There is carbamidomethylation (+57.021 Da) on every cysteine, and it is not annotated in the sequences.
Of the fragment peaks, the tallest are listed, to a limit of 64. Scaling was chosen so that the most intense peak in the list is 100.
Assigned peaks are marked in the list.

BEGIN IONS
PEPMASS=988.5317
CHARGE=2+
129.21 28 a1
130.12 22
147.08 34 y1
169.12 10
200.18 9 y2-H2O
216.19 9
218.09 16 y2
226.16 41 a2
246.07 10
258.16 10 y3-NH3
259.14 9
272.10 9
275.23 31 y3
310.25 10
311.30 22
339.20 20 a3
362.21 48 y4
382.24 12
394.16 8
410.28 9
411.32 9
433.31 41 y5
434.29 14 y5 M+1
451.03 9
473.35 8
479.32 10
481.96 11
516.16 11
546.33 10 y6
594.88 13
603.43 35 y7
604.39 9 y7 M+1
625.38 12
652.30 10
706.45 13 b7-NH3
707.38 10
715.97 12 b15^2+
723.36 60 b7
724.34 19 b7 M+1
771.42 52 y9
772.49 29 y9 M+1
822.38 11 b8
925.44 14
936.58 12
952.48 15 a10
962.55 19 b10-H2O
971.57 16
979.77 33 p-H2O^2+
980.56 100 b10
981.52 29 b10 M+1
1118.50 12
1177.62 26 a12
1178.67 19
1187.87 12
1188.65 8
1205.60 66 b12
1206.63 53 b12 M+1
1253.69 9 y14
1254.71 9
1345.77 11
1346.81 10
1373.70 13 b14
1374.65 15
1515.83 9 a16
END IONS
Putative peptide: RPLSGPDVGTPQPAGLASGAK - 99%
Mods: none | Molecular formula: C85H142N26O28 | Monoisotopic mass: 1975.0487 Da | Mass error: +0.1 ppm | Explained intensity: 71% | Neutral mass: 1975.049 Da | Residues the ladder does not order: R1-D7, G9-T10, P11-Q12, P13-A14

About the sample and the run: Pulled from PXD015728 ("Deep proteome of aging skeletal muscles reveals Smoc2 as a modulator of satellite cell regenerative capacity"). This sample is of Homo sapiens origin. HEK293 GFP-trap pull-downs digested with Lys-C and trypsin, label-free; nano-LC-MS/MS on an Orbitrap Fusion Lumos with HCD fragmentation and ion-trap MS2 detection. Protease used: trypsin. Spectra were acquired on Orbitrap Fusion Lumos. Low-resolution MS/MS; allow 0.5 m/z on fragment masses.